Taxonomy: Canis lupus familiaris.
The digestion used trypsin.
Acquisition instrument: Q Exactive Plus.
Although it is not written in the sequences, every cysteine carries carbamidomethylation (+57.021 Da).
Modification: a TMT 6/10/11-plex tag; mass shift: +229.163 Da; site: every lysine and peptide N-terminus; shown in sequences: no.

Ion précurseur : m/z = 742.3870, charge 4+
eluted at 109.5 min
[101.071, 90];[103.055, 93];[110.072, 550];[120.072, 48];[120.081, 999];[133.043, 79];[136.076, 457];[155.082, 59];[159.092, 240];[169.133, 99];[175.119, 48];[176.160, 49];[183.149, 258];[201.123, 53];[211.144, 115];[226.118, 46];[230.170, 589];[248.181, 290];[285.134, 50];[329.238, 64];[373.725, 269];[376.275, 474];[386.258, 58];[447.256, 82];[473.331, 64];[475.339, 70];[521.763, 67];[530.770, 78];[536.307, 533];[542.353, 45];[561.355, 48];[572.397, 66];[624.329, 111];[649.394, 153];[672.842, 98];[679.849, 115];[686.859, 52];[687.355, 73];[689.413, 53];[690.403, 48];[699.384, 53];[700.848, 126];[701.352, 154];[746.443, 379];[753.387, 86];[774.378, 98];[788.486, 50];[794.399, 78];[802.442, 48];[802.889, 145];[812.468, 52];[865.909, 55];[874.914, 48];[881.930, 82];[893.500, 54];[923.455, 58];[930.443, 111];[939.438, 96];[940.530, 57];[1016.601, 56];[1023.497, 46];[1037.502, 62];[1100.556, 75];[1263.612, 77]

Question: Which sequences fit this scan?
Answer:
1. VGPESIQCYHFGWSPVFPICK [0.99]

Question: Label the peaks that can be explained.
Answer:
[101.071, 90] [Imm-Q];[103.055, 93] [?];[110.072, 550] [Imm-H];[120.072, 48] [?];[120.081, 999] [Imm-F];[133.043, 79] [Imm-C(cam)];[136.076, 457] [Imm-Y];[155.082, 59] [GP internal];[159.092, 240] [Imm-W];[169.133, 99] [?];[175.119, 48] [?];[176.160, 49] [?];[183.149, 258] [PI-28 internal];[201.123, 53] [SI internal];[211.144, 115] [PI internal];[226.118, 46] [?];[230.170, 589] [tag ion];[248.181, 290] [?];[285.134, 50] [HF internal];[329.238, 64] [b1];[373.725, 269] [y4^2+];[376.275, 474] [y1];[386.258, 58] [b2];[447.256, 82] [y5^2+];[473.331, 64] [?];[475.339, 70] [?];[521.763, 67] [?];[530.770, 78] [?];[536.307, 533] [y2];[542.353, 45] [?];[561.355, 48] [?];[572.397, 66] [?];[624.329, 111] [?];[649.394, 153] [y3];[672.842, 98] [?];[679.849, 115] [?];[686.859, 52] [?];[687.355, 73] [?];[689.413, 53] [?];[690.403, 48] [?];[699.384, 53] [b5];[700.848, 126] [b10^2+];[701.352, 154] [b10^2+ isotope];[746.443, 379] [y4];[753.387, 86] [?];[774.378, 98] [b11^2+];[788.486, 50] [?];[794.399, 78] [?];[802.442, 48] [?];[802.889, 145] [b12^2+];[812.468, 52] [b6];[865.909, 55] [?];[874.914, 48] [?];[881.930, 82] [?];[893.500, 54] [y5];[923.455, 58] [?];[930.443, 111] [b14-18^2+];[939.438, 96] [b14^2+];[940.530, 57] [b7];[1016.601, 56] [?];[1023.497, 46] [?];[1037.502, 62] [b16^2+];[1100.556, 75] [b8];[1263.612, 77] [b9]